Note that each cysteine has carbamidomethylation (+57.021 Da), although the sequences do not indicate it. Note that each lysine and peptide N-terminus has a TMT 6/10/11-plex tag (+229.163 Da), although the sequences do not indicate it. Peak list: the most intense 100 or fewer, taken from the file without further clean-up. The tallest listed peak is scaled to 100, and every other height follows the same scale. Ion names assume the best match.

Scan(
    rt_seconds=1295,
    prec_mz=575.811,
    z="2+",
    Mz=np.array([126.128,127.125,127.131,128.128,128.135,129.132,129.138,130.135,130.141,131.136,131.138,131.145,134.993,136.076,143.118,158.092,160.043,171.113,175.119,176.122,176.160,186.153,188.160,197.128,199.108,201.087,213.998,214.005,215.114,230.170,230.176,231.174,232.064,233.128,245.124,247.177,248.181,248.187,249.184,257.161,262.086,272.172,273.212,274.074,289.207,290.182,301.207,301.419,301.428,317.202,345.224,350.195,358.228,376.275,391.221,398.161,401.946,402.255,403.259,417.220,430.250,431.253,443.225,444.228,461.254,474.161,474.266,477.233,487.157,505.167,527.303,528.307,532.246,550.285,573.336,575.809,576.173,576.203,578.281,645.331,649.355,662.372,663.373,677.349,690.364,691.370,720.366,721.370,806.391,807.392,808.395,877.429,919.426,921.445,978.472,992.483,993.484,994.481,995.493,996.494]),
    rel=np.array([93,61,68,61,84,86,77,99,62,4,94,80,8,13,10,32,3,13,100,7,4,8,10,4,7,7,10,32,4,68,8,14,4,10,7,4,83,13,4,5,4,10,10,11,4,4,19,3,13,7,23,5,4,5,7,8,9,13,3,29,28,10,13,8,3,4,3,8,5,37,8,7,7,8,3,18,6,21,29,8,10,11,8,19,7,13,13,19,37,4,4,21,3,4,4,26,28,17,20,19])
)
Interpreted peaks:
- y(1) +R, 175.119
- y(3) +AV, 345.224
- y(4) +E, 474.266
- y(5) +V, 573.336
- b(1) +S, 317.202
- b(2) +C, 477.233
- b(3) +T, 578.281
- b(4) +V, 677.349
- b(5) +E, 806.391
- b(6) +A, 877.429
- y(1)-NH3, 158.092
- y(2)-NH3, 257.161
- a(1), 289.207
- a(3), 550.285
- a(4), 649.355
- precursor^2+, 575.809
- whole tag, 230.170
- tag reporter, 126.128
- tag reporter, 127.125
- tag reporter, 127.131
- tag reporter, 128.128
- tag reporter, 128.135
- tag reporter, 129.132
- tag reporter, 129.138
- tag reporter, 130.135
- tag reporter, 130.141
- tag reporter, 131.136
- tag reporter, 131.138
- tag reporter, 131.145
- y(1) M+1, 176.122
- whole tag M+1, 231.174
- b(5) M+1, 807.392
Interpretation: SCTVEAVR (prob. 0.99)
Modified residues: only the fixed ones
Molecular formula: C44[13C]4H84N13[15N]O16S
Monoisotopic mass: 1149.6015 Da
Matched intensity: 62%
Backbone bonds with an ion: 7 of 7
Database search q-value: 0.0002
Organism: Mus musculus

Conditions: Species of origin: Mus musculus. Sample conditions: run type: fraction series; material: hippocampus; time: 12 months of age; extract: RIPA-insoluble fraction (8 M urea, 2% SDS); tmt mix: wild type and N40K transgenic; fraction: 25. The proteins were cleaved with trypsin. How were the spectra acquired? On Q Exactive HF, using HCD.